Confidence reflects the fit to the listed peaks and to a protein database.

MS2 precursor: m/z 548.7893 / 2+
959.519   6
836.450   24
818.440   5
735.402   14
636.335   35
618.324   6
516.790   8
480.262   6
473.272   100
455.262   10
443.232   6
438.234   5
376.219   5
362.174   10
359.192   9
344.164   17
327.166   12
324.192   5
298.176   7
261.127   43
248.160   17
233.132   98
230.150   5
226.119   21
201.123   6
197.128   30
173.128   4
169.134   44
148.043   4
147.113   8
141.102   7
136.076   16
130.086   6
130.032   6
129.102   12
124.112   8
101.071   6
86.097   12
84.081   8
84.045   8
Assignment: M[Oxidation]LTVYPQTK, confident
Modifications: oxidation on M1 | Precursor mass error: +0.6 ppm | Measured neutral mass: 1095.564 Da | Residues whose order the peaks leave open: M1-L2
Identified fragments:
* 473.272 = y(4)
* 233.132 = a(2)
* 261.127 = b(2)
* 636.335 = y(5)
* 197.128 = b(2)-CH4SO
* 836.450 = y(7)
* 226.119 = int PQ
* 344.164 = b(3)-H2O
* 248.160 = y(2)
* 136.076 = imm(Y)
* 735.402 = y(6)
* 327.166 = int PQT
* 86.097 = imm(L/I)
* 129.102 = y(1)-H2O
* 362.174 = b(3)
* 455.262 = y(4)-H2O
* 359.192 = y(3)-NH3
* 147.113 = y(1)
* 84.081 = imm(K-NH3)
* 516.790 = precursor-CH4SO++
* 84.045 = imm(Q-NH3)
* 298.176 = b(3)-CH4SO
* 618.324 = y(5)-H2O
* 443.232 = b(4)-H2O
* 201.123 = int TV
* 130.086 = y(1)-NH3
* 101.071 = imm(Q)
* 818.440 = y(7)-H2O
* 230.150 = y(2)-H2O
* 376.219 = y(3)
* 173.128 = int TV-CO

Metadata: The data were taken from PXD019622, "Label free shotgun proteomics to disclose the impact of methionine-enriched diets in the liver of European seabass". Derived from Dicentrarchus labrax. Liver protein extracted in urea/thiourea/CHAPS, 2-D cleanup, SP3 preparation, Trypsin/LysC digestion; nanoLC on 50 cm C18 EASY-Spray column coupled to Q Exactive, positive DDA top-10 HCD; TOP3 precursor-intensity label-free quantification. Recorded for this sample: material: liver; time: 85 days of feeding. Cleavage enzyme: trypsin. Acquired on Q Exactive.